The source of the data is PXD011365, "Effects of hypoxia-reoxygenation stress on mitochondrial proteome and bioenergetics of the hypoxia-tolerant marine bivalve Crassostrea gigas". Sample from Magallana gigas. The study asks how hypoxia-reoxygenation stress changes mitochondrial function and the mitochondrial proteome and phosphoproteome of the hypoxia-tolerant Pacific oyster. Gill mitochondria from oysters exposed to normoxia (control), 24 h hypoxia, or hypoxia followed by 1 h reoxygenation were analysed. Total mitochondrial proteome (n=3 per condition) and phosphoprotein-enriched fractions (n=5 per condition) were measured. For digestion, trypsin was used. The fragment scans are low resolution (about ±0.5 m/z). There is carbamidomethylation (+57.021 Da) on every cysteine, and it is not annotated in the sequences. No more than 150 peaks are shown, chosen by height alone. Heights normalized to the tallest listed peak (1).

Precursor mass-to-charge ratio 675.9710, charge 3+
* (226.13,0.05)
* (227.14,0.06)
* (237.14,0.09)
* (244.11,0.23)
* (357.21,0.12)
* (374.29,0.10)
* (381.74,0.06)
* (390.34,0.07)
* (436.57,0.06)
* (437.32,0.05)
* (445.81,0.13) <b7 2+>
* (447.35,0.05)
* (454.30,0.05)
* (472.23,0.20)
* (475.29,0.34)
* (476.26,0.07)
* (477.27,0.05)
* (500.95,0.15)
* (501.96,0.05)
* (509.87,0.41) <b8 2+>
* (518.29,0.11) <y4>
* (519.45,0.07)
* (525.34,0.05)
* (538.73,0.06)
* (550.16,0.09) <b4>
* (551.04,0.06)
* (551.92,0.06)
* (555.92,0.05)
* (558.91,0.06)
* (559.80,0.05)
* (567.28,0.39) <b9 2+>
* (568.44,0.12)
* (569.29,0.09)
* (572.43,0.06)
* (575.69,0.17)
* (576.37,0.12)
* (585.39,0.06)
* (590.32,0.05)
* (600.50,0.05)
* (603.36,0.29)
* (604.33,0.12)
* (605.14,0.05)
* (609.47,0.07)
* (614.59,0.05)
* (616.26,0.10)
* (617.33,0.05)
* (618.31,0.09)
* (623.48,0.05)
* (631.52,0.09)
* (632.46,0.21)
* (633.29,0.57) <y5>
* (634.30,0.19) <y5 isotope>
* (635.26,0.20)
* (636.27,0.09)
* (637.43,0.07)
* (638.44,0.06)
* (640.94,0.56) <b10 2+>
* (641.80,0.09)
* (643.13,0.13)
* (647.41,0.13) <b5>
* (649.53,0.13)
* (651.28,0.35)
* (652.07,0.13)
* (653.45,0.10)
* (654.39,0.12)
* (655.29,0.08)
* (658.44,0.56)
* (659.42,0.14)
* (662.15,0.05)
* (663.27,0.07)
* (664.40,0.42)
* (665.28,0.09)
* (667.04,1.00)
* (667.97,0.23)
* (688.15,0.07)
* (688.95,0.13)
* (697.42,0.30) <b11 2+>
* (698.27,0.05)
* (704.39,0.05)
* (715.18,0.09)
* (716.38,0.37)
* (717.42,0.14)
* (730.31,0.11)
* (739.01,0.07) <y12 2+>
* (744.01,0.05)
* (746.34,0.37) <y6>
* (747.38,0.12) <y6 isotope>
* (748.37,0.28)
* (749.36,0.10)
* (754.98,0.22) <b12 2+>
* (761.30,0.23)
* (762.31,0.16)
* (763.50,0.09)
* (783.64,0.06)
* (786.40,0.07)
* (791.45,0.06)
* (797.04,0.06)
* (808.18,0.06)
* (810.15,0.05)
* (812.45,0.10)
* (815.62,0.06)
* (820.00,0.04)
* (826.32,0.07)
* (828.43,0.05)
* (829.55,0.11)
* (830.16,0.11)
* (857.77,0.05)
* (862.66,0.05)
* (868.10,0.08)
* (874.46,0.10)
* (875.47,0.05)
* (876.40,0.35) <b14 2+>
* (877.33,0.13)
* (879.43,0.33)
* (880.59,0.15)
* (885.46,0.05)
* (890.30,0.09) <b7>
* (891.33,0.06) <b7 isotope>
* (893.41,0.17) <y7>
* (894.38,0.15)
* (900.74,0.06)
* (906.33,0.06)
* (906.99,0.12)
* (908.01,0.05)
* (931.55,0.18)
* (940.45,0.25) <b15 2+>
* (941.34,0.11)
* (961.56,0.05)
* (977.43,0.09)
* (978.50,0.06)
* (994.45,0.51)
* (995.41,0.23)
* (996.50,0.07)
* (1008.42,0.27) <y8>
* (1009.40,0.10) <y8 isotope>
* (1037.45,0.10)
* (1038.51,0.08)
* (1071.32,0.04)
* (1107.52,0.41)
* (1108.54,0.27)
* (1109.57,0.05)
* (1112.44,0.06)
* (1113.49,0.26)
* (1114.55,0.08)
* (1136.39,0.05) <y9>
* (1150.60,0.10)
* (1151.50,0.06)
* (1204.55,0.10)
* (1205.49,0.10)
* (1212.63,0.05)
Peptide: YRDDPDQQDFIDGWQK
ID confidence: confident, 99%
Modified residues: none; Formula: C89H124N24O31; Precursor mass error: +2.3 ppm; Bond coverage: 10 of 15; Neutral mass: 2024.891 Da; Residues whose order the peaks leave open: Y1-D4, D6-Q7, G13-W14